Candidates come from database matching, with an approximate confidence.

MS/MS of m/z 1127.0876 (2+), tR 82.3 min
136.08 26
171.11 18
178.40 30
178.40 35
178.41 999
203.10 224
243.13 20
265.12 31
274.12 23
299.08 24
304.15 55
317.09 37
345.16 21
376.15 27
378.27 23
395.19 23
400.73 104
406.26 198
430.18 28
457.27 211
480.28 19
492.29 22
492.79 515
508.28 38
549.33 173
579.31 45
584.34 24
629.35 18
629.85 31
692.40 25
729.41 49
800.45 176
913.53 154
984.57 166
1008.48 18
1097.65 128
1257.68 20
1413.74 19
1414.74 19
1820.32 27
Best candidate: (+304.21)-TPPEAIALC(+57.02)SSLLEYTPS [0.99]
Modified residues: a TMTpro tag on the N-terminus and carbamidomethylation on C9 | Calculated monoisotopic mass: 2252.1571 Da | Precursor error: +1.6 ppm | Explained intensity: 36% | Bonds covered: 9 of 17 | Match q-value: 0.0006 | Protein's organism: Homo sapiens | Observed mass: 2252.161 Da | Specificity: one end was not made by the enzyme
Interpreted peaks: 203.10 -> y2 +PS; 304.15 -> y3 +T; 406.26 -> b1 +(+304.21)-T; 729.41 -> b4 +PPE; 800.45 -> b5 +A; 913.53 -> b6 +I; 984.57 -> b7 +A; 1097.65 -> b8 +L; 1257.68 -> b9 +C(+57.02); 1413.74 -> b11-H2O; 378.27 -> a1; 345.16 -> internal ALC(+57.02); 395.19 -> internal PPEA; 508.28 -> internal PPEAI; 579.31 -> internal PPEAIA; 136.08 -> imm Y; 1414.74 -> b11-H2O isotope

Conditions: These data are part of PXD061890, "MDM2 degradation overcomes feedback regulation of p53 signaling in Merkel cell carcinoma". The origin of the sample is Homo sapiens. Cleavage enzyme: trypsin. Fragmentation: HCD; instrument: Orbitrap Fusion Lumos.